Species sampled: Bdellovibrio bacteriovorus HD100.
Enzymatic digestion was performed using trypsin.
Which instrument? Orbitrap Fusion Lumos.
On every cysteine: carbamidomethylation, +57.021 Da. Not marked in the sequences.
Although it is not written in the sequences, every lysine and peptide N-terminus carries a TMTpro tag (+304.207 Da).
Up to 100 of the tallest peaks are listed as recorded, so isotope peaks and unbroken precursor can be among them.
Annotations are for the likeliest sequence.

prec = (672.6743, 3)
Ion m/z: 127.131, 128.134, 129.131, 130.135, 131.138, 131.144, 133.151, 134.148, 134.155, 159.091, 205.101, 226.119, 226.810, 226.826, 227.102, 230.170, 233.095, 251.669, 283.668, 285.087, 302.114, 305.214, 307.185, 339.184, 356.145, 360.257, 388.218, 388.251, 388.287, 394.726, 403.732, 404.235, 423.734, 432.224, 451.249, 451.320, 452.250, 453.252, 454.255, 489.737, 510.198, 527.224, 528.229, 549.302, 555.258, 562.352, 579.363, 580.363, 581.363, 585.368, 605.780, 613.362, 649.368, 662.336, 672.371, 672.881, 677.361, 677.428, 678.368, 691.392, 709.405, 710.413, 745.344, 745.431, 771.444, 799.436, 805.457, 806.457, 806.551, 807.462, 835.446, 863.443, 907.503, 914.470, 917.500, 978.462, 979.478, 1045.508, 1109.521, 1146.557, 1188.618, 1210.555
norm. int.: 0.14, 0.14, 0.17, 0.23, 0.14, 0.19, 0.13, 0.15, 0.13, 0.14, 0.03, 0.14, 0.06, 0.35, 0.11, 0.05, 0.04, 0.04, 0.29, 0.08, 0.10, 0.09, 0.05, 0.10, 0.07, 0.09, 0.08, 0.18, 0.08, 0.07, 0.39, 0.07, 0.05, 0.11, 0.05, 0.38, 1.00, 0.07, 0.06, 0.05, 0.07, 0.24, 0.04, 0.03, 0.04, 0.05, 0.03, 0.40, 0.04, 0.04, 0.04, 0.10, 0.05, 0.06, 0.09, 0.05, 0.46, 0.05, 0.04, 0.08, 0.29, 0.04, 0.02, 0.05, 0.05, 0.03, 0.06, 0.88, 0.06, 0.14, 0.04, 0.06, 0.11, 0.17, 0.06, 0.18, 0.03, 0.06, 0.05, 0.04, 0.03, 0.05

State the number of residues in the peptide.
11 amino acid residues.

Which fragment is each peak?
451.320: y(1)
580.363: y(2)
709.405: y(3)
806.457: y(4)
403.732: y(4)(2+)
907.503: y(5)
452.250: b(1)
549.302: b(2)
677.361: b(3)
863.443: b(4)
978.462: b(5)
1210.555: b(7)
562.352: y(2)-H2O
691.392: y(3)-H2O
394.726: y(4)-H2O(2+)
613.362: b(3)-CH4SO
914.470: b(5)-CH4SO
1045.508: b(6)-CH4SO
1146.557: b(7)-CH4SO
649.368: a(3)
835.446: a(4)
205.101: internal MT-CO
226.119: internal PQ
227.102: internal PE
233.095: internal MT
302.114: internal WD
356.145: internal PEE
527.224: internal PQWD
159.091: imm. W
305.214: cleaved tag
127.131: tag reporter
128.134: tag reporter
129.131: tag reporter
130.135: tag reporter
131.138: tag reporter
131.144: tag reporter
133.151: tag reporter
134.148: tag reporter
134.155: tag reporter
404.235: y(4)(2+) 13C
453.252: b(1) 13C
528.229: internal PQWD 13C
581.363: y(2) 13C
678.368: b(3) 13C
710.413: y(3) 13C
807.462: y(4) 13C

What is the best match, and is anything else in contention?
M(ox)PQWDMTPEEK
Estimated confidence: 0.99

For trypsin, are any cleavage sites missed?
Zero missed sites.

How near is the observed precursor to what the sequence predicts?
theoretical_mz=672.6736; error=+1.1 ppm.

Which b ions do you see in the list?
b1, b2, b3, b4, b5 and b7.